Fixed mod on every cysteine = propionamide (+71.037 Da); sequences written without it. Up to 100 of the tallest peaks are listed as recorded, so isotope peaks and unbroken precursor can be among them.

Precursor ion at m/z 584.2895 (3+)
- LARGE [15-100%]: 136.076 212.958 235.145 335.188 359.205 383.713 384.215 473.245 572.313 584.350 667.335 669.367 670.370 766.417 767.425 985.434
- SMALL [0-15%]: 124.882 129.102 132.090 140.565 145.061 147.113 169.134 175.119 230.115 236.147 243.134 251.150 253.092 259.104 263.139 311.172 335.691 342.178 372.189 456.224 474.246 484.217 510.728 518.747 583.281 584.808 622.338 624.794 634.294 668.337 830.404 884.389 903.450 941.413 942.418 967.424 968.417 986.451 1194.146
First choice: SGNLLHDM(+15.99)TPPVNPSR
Confidence: 95%
Competing matches: n/a
Chemical formula: C73H119N23O25S
Theoretical neutral mass: 1749.8468 Da
Mass error: -0.1 ppm
Matched intensity: 67%
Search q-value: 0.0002
Species: Bos taurus
Observed mass: 1749.847 Da
Order not fixed by the main ion series: S1-G2, L5-H6, D7-M8, P14-S15
Assignments: y6 at 669.367, y7^2 at 383.713, y7 at 766.417, y4 at 473.245, y6+i at 670.370, y7^2+i at 384.215, y3 at 359.205, y7+i at 767.425, y5 at 572.313, b9 at 985.434, y6^2 at 335.188, b2 at 145.061, y1 at 175.119, b3 at 259.104, b9-H2O at 967.424, b8 at 884.389, y11-H2O^2 at 624.794, internal-LH at 251.150, b9-H2O^2 at 484.217, b6 at 622.338, b4 at 372.189, y6^2+i at 335.691, y4+i at 474.246, y3-NH3 at 342.178, internal-PVN at 311.172, y4-NH3 at 456.224, internal-HD at 253.092

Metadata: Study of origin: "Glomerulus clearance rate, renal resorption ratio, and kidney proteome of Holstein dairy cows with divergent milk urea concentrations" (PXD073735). The sample was sourced from Bos taurus. Experimental condition: strain: German Holstein; material: kidney cortex and medulla; medium: total mixed ration, 15% crude protein. For digestion, trypsin was used. Instrument | Q Exactive HF.